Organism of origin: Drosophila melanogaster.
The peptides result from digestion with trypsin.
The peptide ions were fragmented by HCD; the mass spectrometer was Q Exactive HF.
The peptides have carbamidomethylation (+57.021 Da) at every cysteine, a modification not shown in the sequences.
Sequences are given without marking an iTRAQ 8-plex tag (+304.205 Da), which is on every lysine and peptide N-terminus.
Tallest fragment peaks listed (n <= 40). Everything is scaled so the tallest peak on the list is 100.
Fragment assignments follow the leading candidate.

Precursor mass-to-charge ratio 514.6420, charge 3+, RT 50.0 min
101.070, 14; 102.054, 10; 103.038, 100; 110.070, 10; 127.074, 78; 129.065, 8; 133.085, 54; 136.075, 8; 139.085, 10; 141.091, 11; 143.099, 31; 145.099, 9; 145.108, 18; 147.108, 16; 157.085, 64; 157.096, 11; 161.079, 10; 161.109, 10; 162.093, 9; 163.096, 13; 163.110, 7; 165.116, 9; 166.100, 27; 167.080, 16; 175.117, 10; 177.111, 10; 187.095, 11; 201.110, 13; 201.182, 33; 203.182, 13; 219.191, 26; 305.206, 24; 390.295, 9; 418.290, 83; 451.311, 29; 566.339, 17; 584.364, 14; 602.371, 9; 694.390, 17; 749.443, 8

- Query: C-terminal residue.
  That is lysine (K).

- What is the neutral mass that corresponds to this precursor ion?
  First m/z − 1.00728, then × 3: 1540.904 Da.

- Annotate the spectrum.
  451.311	y1 +K
566.339	y2 +D
694.390	y4 +GA
418.290	b1 +I
602.371	b3 +PS
749.443	b4 +F
584.364	b3-H2O
390.295	a1
305.206	intact tag

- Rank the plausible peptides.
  {"IPSFVGADK": 0.99}